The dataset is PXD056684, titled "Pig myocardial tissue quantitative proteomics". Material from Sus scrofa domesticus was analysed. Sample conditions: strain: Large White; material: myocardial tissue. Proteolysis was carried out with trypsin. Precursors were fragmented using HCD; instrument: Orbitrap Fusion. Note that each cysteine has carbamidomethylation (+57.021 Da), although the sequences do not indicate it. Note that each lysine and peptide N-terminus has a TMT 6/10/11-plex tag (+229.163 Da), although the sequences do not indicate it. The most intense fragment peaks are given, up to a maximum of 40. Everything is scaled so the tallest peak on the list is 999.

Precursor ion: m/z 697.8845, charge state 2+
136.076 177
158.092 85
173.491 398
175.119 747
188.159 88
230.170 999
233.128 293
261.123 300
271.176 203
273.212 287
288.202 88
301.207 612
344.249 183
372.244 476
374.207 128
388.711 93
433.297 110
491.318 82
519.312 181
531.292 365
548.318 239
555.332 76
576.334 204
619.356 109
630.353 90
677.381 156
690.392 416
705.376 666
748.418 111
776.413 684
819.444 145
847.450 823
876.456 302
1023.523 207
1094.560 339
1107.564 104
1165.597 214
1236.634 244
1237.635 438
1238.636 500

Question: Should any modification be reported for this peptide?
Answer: No, nothing to report.

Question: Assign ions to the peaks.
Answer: 136.076 = Imm-Y; 158.092 = y1-NH3; 175.119 = y1; 230.170 = intact tag; 233.128 = internal PY-CO; 261.123 = internal PY; 271.176 = y2-NH3; 273.212 = a1; 288.202 = y2; 301.207 = b1; 344.249 = a2; 372.244 = b2; 374.207 = internal PYL; 491.318 = a3; 519.312 = b3; 531.292 = y4-NH3; 548.318 = y4; 576.334 = b4; 619.356 = y5; 677.381 = a5; 690.392 = y6; 705.376 = b5; 748.418 = a6; 776.413 = b6; 847.450 = b7; 876.456 = y8; 1023.523 = y9; 1094.560 = y10; 1107.564 = b9

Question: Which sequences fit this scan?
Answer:
1. AAFGEAAPYLR (prob. 0.99)